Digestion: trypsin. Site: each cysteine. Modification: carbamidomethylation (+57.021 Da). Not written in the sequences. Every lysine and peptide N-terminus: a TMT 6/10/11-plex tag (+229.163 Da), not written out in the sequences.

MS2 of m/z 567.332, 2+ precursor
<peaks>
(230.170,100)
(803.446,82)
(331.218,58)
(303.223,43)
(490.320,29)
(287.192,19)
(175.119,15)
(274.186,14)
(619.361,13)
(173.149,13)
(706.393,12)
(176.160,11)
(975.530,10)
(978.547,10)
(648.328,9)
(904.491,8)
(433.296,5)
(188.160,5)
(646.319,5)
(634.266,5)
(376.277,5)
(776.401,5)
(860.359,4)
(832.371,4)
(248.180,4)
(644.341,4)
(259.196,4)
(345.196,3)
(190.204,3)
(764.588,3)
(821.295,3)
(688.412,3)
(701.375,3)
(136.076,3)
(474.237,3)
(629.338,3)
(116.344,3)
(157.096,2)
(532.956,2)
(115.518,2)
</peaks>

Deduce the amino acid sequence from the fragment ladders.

The precursor appears at m/z 567.332 with charge 2+; its neutral mass is 1132.649 Da.

Reading from the C-terminal end, the y series starts at water plus a proton (19.018):
y1 376.277: +357.259 = K(+229.16)
y2 433.296: +57.019 = G
y3 490.320: +57.024 = G
y4 619.361: +129.041 = E
y5 706.393: +87.032 = S
y6 803.446: +97.053 = P
Between the last y ion and the whole peptide (MH+): 330.21 = T with the terminal +229.16

b ladder, read from the N-terminal end, beginning with a proton (1.007):
b1 331.218: +330.211 = T with the terminal +229.16
b(n) 644.341: +313.123 = a gap of unknown composition
MH+ - H2O - last b ion: 471.31 = a gap that could be K(+229.16) + N

Record: peptide TPSEGGK, matched; mass 1132.649 Da, calculated.

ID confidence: 99%
Fragment ions:
| m/z | ion |
|---|---|
| 230.170 | cleaved tag |
| 303.223 | a1 |
| 331.218 | b1 |
| 376.277 | y1 |
| 433.296 | y2 |
| 490.320 | y3 |
| 619.361 | y4 |
| 644.341 | b4 |
| 706.393 | y5 |
| 803.446 | y6 |